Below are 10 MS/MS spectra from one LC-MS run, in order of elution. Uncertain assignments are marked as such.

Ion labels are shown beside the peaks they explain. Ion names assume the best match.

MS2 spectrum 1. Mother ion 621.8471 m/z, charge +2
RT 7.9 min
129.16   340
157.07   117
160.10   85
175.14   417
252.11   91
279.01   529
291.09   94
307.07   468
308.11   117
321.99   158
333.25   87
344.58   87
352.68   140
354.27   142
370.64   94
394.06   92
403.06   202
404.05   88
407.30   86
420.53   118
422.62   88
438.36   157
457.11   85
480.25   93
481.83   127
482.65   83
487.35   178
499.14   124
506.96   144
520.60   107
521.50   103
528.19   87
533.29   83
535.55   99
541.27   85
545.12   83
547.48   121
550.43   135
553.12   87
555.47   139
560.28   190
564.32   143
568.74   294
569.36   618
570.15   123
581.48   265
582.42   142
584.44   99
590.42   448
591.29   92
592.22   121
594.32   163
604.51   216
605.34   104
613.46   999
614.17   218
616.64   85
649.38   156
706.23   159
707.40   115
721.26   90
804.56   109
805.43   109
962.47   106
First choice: no peptide assigned
Observed mass: 1241.680 Da

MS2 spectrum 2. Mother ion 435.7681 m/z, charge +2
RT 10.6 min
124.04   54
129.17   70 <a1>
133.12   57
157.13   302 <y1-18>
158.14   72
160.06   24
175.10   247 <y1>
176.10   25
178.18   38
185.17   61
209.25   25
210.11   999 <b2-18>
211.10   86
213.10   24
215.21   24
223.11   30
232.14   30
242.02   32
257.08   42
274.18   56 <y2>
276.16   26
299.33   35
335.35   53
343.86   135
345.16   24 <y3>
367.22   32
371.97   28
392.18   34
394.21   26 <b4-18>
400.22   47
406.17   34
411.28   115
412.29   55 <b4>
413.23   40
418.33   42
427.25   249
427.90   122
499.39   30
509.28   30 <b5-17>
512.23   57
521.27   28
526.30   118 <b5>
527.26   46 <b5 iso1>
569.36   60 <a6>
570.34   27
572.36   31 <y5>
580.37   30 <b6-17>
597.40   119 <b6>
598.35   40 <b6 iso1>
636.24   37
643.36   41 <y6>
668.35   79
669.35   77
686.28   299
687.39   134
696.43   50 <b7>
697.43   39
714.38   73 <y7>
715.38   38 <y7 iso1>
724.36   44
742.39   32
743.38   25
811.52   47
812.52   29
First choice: RAALNAVR (prob. 0.99)
Bond coverage: 7 of 7; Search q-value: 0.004; Observed mass: 869.522 Da; Peptide ends: one end was not made by the enzyme; Residues the ladder does not order: none

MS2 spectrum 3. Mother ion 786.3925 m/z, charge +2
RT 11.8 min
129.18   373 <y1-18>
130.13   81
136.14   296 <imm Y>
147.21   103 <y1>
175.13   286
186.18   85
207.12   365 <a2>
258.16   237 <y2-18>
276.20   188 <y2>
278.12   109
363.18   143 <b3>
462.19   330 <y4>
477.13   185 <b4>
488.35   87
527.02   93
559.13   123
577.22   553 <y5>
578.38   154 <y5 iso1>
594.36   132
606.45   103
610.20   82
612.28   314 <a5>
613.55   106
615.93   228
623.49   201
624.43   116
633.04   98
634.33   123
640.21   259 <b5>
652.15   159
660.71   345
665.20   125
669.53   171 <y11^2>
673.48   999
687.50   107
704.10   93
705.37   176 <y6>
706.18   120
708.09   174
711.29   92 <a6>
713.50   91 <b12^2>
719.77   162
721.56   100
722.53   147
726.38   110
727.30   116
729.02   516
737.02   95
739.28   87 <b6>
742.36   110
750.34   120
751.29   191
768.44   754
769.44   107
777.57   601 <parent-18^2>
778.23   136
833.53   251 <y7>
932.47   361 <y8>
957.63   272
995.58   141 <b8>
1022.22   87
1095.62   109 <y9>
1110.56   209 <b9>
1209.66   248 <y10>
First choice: AYQNYVKKN[+0.9840]GEEK (prob. 0.99)
Bond coverage: 10 of 12; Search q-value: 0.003; Observed mass: 1570.770 Da; Residues the ladder does not order: A1-Y2, G10-E11

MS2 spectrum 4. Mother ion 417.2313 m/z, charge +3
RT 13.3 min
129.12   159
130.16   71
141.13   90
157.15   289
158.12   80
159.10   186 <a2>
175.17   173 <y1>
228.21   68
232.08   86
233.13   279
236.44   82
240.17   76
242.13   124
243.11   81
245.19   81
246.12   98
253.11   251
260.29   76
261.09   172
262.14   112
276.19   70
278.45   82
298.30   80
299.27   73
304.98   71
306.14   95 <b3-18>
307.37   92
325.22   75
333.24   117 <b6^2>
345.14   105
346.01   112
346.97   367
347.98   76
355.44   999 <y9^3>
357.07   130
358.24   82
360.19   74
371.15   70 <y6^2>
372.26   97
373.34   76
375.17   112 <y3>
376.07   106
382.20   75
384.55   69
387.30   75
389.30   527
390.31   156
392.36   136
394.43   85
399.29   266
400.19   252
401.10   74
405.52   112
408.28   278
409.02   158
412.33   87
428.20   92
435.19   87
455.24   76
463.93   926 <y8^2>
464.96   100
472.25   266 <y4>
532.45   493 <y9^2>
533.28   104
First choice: GEHGQRLPISR (prob. 0.99)
Bond coverage: 7 of 10; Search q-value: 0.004; Observed mass: 1248.672 Da; Peptide ends: one end was not made by the enzyme; Residues the ladder does not order: G1-E2, G4-Q5, I9-S10

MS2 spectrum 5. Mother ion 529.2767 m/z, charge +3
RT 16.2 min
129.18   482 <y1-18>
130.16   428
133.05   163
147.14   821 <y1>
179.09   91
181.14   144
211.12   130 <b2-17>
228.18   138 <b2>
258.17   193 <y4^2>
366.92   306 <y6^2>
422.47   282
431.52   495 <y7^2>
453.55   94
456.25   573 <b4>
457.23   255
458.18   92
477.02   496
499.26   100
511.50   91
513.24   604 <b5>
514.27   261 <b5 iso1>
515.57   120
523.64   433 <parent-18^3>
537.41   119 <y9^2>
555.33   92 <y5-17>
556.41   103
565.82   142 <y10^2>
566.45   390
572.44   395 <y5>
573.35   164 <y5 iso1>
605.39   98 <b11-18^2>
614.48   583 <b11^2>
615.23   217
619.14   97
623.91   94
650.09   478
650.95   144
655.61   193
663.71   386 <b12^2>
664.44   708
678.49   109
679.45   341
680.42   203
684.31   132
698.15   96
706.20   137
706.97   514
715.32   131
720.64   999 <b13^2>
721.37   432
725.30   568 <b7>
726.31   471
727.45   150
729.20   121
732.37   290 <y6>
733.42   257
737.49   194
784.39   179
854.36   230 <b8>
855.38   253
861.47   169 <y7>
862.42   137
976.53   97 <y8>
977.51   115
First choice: ARIN[+0.9840]GPDEC[+57.0215]GRVIK (prob. 0.98)
Bond coverage: 11 of 13; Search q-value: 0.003; Observed mass: 1584.808 Da; Residues the ladder does not order: A1-R2, I3-N4

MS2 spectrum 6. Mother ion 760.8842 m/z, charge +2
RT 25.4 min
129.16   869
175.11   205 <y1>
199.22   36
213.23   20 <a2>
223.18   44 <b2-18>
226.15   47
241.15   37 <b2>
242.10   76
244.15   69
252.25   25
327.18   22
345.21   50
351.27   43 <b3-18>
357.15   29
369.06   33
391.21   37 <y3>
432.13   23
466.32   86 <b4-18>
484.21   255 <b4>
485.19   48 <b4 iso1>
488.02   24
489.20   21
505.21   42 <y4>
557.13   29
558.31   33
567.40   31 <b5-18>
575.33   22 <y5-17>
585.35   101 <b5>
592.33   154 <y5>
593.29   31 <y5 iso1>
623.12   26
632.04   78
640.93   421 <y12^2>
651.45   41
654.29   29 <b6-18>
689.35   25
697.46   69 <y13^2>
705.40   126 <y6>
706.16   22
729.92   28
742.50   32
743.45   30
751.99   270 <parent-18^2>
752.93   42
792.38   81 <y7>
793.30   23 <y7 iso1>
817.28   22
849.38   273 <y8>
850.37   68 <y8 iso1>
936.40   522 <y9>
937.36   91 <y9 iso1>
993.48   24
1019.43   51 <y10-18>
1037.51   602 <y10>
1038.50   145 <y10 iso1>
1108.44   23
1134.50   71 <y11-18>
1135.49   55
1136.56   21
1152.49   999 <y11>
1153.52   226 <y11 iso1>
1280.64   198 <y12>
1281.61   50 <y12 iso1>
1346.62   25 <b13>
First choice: [+27.9949]-VIKDTSGSISNTDR (prob. 0.85); else none of these (prob. 0.15)
Bond coverage: 12 of 13; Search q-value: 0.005; Observed mass: 1519.754 Da; Residues the ladder does not order: T12-D13

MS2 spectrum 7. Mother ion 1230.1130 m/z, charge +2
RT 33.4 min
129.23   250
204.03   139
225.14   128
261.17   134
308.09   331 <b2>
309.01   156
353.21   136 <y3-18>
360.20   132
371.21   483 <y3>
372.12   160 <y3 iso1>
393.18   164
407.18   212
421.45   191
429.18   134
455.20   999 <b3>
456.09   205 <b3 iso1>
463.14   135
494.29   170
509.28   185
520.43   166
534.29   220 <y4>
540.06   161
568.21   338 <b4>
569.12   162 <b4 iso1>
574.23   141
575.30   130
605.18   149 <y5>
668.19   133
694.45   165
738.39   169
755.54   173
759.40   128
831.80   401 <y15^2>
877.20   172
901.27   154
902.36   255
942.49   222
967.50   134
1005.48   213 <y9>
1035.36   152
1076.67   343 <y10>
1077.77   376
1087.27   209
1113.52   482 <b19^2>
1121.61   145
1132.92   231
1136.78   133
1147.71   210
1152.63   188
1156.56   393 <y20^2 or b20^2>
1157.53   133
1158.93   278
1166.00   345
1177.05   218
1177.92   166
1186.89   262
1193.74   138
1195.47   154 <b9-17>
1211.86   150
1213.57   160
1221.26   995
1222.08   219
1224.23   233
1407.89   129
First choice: FC[+57.0215]FLVEKQC[+57.0215]AVAKNSAAYHSK isolated at M+1 (prob. 0.95)
Bond coverage: 10 of 20; Observed mass: 2458.211 Da (M+1 peak); Residues the ladder does not order: F1-C2, V5-E6, K7-V11, K13-A16, S20-K21

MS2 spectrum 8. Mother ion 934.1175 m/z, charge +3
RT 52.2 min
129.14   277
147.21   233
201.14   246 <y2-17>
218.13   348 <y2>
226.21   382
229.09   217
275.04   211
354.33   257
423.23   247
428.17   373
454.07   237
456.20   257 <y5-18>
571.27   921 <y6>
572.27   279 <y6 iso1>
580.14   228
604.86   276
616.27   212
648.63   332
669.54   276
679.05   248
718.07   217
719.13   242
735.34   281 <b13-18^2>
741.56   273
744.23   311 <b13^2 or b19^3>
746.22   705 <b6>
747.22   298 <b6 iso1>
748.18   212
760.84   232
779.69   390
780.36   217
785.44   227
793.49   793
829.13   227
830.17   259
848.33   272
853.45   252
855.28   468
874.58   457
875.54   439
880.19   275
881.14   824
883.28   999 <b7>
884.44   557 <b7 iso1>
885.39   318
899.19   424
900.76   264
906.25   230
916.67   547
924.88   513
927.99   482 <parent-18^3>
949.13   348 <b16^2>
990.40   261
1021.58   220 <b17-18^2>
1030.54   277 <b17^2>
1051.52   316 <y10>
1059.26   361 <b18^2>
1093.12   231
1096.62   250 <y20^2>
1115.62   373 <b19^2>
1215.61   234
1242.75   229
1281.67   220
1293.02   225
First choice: YSRDSHHPASSFN[+0.9840]VYFYGIPQGAKA (prob. 0.40); else YSRDSHHPASSFNVYFYGIPQGAKA isolated at M+1 (prob. 0.05); else none of these (prob. 0.55)
Deamidation and a 13C precursor both add about 1 Da.
Observed mass: 2799.331 Da

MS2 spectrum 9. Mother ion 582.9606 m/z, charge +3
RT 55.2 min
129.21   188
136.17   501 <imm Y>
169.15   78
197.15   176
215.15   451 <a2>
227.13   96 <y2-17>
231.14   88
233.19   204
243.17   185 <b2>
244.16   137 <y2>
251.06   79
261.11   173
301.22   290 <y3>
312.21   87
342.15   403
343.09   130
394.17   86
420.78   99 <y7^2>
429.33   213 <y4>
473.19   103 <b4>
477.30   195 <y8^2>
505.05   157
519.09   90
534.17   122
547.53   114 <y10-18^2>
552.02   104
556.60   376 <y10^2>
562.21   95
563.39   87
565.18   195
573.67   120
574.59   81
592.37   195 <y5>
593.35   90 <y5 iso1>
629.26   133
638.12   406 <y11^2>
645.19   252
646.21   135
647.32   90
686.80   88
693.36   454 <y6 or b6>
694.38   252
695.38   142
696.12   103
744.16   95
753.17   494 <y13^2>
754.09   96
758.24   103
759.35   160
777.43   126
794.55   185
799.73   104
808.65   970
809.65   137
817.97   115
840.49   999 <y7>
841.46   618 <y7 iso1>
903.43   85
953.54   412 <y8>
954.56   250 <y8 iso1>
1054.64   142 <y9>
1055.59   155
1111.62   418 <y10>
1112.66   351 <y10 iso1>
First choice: [+27.9949]-LTDDYGTIFTYKGPK (prob. 0.55); else LT[+27.9949]DDYGTIFTYKGPK (prob. 0.20); else none of these (prob. 0.25)
Too few site-determining ions to place the modification firmly.
Observed mass: 1745.860 Da

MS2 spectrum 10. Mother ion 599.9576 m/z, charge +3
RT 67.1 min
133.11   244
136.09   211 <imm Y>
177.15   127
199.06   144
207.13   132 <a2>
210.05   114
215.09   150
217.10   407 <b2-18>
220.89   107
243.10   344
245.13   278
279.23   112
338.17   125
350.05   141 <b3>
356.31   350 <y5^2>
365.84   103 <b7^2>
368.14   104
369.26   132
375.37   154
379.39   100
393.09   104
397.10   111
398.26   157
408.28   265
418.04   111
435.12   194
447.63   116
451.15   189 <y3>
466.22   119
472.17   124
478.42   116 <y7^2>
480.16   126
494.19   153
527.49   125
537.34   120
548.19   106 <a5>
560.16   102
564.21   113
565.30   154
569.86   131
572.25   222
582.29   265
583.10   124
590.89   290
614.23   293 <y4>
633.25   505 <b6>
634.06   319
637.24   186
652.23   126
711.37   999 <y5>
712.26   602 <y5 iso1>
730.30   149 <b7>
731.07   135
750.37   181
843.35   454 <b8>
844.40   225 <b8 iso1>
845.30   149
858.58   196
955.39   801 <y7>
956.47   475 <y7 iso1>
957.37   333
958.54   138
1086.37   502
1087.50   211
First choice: YADPEGPLPFPYFER (prob. 0.99)
Bond coverage: 7 of 14; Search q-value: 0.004; Observed mass: 1796.851 Da; Peptide ends: one end was not made by the enzyme; Residues the ladder does not order: Y1-D3, P4-G6, P9-F10, F13-R15

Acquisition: Source species: Sus scrofa domesticus. The sample: strain: Duroc; material: seminal plasma extracellular vesicles; method: nano-LC C18, Orbitrap Fusion Lumos, positive mode, data-dependent acquisition. Digestion of the proteins employed trypsin. Fragmentation method: HCD. Expect fragment mass errors of up to 0.5 m/z.